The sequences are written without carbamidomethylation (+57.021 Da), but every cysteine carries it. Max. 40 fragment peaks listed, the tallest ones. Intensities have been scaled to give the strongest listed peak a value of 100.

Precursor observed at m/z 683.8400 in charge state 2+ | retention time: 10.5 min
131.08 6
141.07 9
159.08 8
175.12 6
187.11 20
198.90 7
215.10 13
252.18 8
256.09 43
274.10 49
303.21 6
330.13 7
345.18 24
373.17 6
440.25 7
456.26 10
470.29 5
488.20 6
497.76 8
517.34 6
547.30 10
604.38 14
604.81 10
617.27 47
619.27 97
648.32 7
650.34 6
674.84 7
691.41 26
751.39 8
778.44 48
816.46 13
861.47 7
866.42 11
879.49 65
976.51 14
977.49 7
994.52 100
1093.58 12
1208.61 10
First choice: ASDVDTSSSTLRK - 90%
Modifications: none | Molecular formula: C54H95N17O24 | Calculated monoisotopic mass: 1365.6736 Da | Precursor error: -6.0 ppm | Matched intensity: 72% | Protein's organism: Homo sapiens
Marked peaks: 994.52 [y9], 879.49 [y8], 274.10 [b3], 778.44 [y7], 256.09 [b3-H2O], 691.41 [y6], 345.18 [a4], 187.11 [internal-DV-CO], 976.51 [y9-H2O], 604.38 [y5], 215.10 [internal-DV], 1093.58 [y10], 547.30 [y10^2], 604.81 [y11^2], 1208.61 [y11], 141.07 [b2-H2O], 497.76 [y9^2], 159.08 [b2], 674.84 [parent-H2O^2], 648.32 [y12^2], 330.13 [internal-DVD], 977.49 [y9-NH3], 440.25 [y8^2], 861.47 [y8-H2O], 131.08 [a2], 517.34 [y4], 373.17 [b4], 488.20 [b5], 303.21 [y2]

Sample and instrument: Organism(s): Homo sapiens. Sample details: strain: HEK293; material: cells; extract: total proteome; method: SILAC labelling; fraction: 10. Protein digestion was performed with trypsin. Ions fragmented via HCD.